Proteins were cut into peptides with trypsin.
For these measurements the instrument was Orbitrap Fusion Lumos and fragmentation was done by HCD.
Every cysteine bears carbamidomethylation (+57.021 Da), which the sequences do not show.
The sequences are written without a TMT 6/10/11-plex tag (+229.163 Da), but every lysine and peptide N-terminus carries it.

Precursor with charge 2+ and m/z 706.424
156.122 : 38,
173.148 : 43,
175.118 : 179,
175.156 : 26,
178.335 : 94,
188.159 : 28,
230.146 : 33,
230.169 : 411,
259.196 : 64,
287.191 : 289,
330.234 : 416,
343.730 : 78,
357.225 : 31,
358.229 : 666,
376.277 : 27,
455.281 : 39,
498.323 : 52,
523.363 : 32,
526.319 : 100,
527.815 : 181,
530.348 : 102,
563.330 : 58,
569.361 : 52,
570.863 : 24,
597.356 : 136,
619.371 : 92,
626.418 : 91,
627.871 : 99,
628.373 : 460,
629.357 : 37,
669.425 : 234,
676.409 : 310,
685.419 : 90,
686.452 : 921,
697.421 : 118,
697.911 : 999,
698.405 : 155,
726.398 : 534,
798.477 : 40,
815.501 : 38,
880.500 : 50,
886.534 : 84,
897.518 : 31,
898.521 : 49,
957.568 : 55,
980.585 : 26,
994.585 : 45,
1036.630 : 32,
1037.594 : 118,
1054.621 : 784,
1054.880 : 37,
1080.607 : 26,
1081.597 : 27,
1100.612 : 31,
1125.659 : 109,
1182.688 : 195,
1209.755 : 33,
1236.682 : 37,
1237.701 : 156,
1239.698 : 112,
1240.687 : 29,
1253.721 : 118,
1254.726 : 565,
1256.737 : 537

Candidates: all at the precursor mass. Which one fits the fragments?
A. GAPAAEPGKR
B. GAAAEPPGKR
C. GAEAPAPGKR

GAPAAEPGKR, choice A.

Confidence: very high
Peaks accounted for: 175.118 -> y1, 230.169 -> tag ion, 259.196 -> a1, 287.191 -> b1, 330.234 -> a2, 358.229 -> b2, 455.281 -> b3, 498.323 -> a4, 526.319 -> b4, 527.815 -> y8^2, 563.330 -> y9^2, 569.361 -> a5, 597.356 -> b5, 619.371 -> b9^2, 669.425 -> y4-17, 686.452 -> y4, 697.421 -> p-18^2, 697.911 -> p-17^2, 698.405 -> a6, 726.398 -> b6, 815.501 -> y5, 886.534 -> y6, 957.568 -> y7, 1037.594 -> y8-17, 1054.621 -> y8, 1125.659 -> y9